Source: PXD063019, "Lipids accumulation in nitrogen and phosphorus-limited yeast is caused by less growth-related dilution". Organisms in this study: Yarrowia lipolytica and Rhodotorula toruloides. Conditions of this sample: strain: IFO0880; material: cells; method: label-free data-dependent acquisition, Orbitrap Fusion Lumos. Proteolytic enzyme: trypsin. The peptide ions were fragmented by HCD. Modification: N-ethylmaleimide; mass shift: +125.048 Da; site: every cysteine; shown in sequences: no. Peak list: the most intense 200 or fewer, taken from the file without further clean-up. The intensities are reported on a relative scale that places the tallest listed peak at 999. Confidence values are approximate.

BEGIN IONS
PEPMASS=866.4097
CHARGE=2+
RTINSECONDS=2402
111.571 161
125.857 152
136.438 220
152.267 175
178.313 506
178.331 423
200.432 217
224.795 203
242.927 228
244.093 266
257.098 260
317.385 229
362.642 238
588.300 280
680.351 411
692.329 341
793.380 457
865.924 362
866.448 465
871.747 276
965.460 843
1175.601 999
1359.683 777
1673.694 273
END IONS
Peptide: [Acetyl]-SGADPSPITATSTNSQR, probability 0.90
PTMs: acetylation on the N-terminus; Molecular formula: C69H114N22O30; Precursor error: -1.3 ppm; Protein: BY PROTMAP: gi|647403442|emb|CDR49556.1| RHTO0S28e00342g1_1 [Rhodosporidium toruloides] (FGENESH: predicted gene_5.247, A0A0K3CI09); Species: Rhodotorula toruloides; Observed mass: 1730.805 Da
Interpreted peaks: y11 1175.601 | y9 965.460 | y13 1359.683 | y7 793.380 | y13²⁺ 680.351 | y6 692.329 | y11²⁺ 588.300 | int(GAD) 244.093